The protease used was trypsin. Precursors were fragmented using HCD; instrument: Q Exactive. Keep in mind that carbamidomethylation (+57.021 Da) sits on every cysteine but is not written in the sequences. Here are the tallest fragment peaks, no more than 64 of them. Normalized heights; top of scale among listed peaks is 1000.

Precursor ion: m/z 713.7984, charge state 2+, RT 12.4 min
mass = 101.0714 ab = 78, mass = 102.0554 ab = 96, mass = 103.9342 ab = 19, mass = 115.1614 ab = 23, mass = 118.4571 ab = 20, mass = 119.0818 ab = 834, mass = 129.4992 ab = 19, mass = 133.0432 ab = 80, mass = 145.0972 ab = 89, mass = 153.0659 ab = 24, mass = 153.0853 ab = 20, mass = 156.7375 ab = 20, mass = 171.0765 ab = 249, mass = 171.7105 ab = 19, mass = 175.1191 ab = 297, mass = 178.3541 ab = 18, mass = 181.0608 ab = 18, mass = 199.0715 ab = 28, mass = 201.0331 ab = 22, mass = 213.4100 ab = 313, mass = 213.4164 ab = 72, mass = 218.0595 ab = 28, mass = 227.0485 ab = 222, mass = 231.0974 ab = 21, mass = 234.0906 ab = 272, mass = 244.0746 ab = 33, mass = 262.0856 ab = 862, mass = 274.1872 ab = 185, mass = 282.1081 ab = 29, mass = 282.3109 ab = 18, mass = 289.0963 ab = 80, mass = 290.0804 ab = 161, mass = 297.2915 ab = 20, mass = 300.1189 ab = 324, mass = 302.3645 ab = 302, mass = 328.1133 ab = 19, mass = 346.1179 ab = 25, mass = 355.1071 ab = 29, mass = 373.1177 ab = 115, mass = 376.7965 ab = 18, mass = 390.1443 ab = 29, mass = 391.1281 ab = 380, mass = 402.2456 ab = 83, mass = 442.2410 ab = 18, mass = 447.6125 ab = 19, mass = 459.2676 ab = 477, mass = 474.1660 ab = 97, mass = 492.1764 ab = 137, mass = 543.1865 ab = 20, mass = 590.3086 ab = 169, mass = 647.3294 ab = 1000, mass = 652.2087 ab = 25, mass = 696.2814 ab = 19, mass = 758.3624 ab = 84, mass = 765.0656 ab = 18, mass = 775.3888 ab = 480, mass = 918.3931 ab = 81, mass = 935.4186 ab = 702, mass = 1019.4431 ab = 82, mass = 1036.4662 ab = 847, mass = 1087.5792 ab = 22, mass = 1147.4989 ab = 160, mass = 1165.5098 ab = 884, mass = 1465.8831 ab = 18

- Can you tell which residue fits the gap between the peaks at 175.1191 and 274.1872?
  The two peaks differ by 99.0681; this matches valine (V), residue mass 99.0684.

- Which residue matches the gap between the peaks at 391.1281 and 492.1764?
  A gap of 101.0483 fits threonine (T), residue mass 101.0477.

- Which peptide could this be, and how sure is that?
  TCETCQGMGQVR
Confidence: high, 99%

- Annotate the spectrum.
  101.0714 imm. Q; 102.0554 imm. E; 133.0432 imm. C(cam); 175.1191 y1; 231.0974 internal-ET; 234.0906 a2; 244.0746 b2-H2O; 262.0856 b2; 274.1872 y2; 289.0963 internal-CQ; 290.0804 internal-CE; 346.1179 internal-CQG; 373.1177 b3-H2O; 390.1443 internal-TCQ; 391.1281 b3; 402.2456 y3; 442.2410 y4-NH3; 459.2676 y4; 474.1660 b4-H2O; 492.1764 b4; 590.3086 y5; 647.3294 y6; 652.2087 b5; 758.3624 y7-NH3; 775.3888 y7; 918.3931 y8-NH3; 935.4186 y8; 1019.4431 y9-NH3; 1036.4662 y9; 1147.4989 y10-H2O; 1165.5098 y10

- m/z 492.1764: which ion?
  At m/z 492.1764: b4, corresponding to the first 4 residues (TCET), charge 1+.

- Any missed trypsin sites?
  No missed cleavages.

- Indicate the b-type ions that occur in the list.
  b2, b3, b4 and b5.